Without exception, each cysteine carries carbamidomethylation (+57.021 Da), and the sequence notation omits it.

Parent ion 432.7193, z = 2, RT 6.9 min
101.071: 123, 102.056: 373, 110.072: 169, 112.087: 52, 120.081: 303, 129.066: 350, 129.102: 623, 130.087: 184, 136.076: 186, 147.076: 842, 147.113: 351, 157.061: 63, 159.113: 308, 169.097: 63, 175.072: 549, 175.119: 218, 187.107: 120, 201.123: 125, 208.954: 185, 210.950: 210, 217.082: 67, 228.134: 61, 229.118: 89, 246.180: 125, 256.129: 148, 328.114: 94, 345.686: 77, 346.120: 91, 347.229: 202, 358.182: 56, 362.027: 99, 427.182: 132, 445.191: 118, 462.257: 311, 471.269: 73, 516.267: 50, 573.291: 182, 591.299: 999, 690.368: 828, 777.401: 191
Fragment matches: 147.11 = y1+ +K | 246.18 = y2+ +V | 347.23 = y3+ +T | 462.26 = y4+ +D | 591.30 = y5+ +E | 690.37 = y6+ +V | 345.69 = y6++ | 777.40 = y7+ +S | 175.07 = b2+ +SS | 129.10 = y1-H2O+ | 130.09 = y1-NH3+ | 573.29 = y5-H2O+ | 157.06 = b2-H2O+ | 256.13 = b3-H2O+ | 147.08 = a2+ | 159.11 = int. SV-CO | 169.10 = int. SV-H2O | 187.11 = int. SV | 201.12 = int. TV | 217.08 = int. DT | 229.12 = int. VE | 445.19 = int. VEDT | 102.06 = imm E
What it could be: {"SSVEDTVK": 0.99}
PTMs: none
Molecular formula: C35H61N9O16
Theoretical neutral mass: 863.4236 Da
Precursor error: +0.5 ppm
Share of listed intensity explained: 74%
Cleavages seen: 7 of 7
Species: Homo sapiens
Neutral mass: 863.424 Da
Stretches of unproven order: none

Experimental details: Source species: Homo sapiens. Recorded for this sample: material: ejaculated spermatozoa. Proteolytic enzyme: trypsin. Fragmentation | HCD.